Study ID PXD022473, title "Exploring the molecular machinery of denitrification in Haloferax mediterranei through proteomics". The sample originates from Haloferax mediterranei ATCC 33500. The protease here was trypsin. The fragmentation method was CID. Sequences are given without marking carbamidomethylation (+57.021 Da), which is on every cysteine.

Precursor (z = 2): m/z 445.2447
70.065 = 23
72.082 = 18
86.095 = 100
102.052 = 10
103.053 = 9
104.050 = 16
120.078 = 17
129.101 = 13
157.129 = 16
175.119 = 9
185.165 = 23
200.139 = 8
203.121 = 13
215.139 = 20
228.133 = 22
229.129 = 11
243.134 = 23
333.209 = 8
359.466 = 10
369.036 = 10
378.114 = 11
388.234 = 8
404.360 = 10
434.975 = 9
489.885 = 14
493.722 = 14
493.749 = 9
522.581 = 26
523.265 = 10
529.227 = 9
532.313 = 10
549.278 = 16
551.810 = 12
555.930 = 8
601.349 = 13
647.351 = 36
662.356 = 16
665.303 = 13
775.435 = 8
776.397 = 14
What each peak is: 175.119 y1 +R | 647.351 y5 | 776.397 y6 +E | 243.134 b2 +IE | 215.139 a2 | 86.095 imm(L/I) | 104.050 imm(M)
Peptide call: IEMLLDR
Probability: 0.85
Other contenders: other 0.15
Modified residues: none
Calculated mass: 888.4739 Da
Explained intensity: 34%
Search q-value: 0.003
From protein: Enolase (HFX_2343, I3R720)